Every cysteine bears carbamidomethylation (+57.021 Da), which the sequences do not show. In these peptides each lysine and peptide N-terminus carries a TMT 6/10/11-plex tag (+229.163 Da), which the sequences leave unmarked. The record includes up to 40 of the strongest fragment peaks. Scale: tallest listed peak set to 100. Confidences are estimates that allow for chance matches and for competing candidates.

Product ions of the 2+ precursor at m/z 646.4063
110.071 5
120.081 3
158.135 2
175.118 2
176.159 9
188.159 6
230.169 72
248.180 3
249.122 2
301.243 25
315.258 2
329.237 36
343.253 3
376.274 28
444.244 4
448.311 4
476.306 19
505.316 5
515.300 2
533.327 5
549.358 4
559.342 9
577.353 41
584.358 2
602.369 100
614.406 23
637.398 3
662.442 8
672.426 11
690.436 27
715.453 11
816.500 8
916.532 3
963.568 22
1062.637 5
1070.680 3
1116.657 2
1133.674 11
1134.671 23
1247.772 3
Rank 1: VFTIPEK [0.99]
PTMs: only the fixed ones
Chemical formula: C56[13C]8H104N10[15N]2O15
Error: +2.1 ppm
Explained intensity: 80%
Bonds covered: 6 of 6
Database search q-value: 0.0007
Protein match: WD repeat-containing protein 19 (NEMVEDRAFT_v1g143309, A7T2M7)
Species: Nematostella vectensis
Measured neutral mass: 1290.798 Da
Marked peaks: 120.081 imm(F), 230.169 tag ion, 249.122 internal FT, 301.243 a1, 329.237 b1, 376.274 y1, 448.311 a2, 476.306 b2, 505.316 y2, 549.358 a3, 559.342 b3-H2O, 577.353 b3, 584.358 y3-H2O, 602.369 y3, 637.398 parent-H2O++, 662.442 a4, 672.426 b4-H2O, 690.436 b4, 715.453 y4, 816.500 y5, 916.532 b6, 963.568 y6

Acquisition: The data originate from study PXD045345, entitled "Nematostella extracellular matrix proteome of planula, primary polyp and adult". Sample source (organism): Nematostella vectensis. The proteins were cleaved with trypsin. Instrument of acquisition: Q Exactive.